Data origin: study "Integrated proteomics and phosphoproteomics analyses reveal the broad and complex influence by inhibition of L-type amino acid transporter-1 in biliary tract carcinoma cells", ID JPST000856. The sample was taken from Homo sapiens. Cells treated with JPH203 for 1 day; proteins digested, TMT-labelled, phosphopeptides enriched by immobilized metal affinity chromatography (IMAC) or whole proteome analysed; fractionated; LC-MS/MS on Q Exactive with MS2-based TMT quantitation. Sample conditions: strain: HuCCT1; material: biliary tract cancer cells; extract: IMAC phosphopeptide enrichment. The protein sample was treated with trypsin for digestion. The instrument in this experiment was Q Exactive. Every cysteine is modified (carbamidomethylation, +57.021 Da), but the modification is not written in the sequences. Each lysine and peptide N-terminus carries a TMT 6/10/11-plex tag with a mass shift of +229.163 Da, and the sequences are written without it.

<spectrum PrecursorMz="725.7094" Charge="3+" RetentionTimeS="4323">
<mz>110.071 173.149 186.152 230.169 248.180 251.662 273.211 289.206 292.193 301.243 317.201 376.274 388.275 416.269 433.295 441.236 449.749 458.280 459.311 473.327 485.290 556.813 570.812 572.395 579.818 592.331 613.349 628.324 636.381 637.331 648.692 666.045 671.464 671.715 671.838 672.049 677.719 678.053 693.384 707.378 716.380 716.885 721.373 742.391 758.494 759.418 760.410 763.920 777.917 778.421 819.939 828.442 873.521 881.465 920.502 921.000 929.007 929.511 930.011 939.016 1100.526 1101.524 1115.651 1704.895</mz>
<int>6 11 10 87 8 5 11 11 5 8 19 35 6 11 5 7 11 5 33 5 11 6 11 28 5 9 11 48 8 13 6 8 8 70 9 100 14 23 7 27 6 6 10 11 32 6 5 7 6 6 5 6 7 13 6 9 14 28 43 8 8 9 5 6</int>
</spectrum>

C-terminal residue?
It is lysine (K).

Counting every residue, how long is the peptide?
Residues: 14.

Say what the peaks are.
376.274 (y1), 317.201 (b1), 416.269 (b2), 459.311 (y2-CH4SO), 572.395 (y3-CH4SO), 671.464 (y4-CH4SO), 758.494 (y5-CH4SO), 873.521 (y6-CH4SO), 920.502 (y6-NH3), 1115.651 (y8-CH4SO), 485.290 (b3-H3PO4), 613.349 (b4-H3PO4), 742.391 (b5-H3PO4), 449.749 (b6-H3PO4 2+), 570.812 (b8-H3PO4 2+), 628.324 (b9-H3PO4 2+), 671.838 (b10-H3PO4 2+), 721.373 (b11-H3PO4 2+), 777.917 (b12-H3PO4 2+), 289.206 (a1), 388.275 (a2), 230.169 (cleaved tag), 778.421 (b12-H3PO4 2+ M+1)

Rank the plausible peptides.
SVS[Phospho]QERLEDSVLM[Oxidation]K
Chance of being right: 95%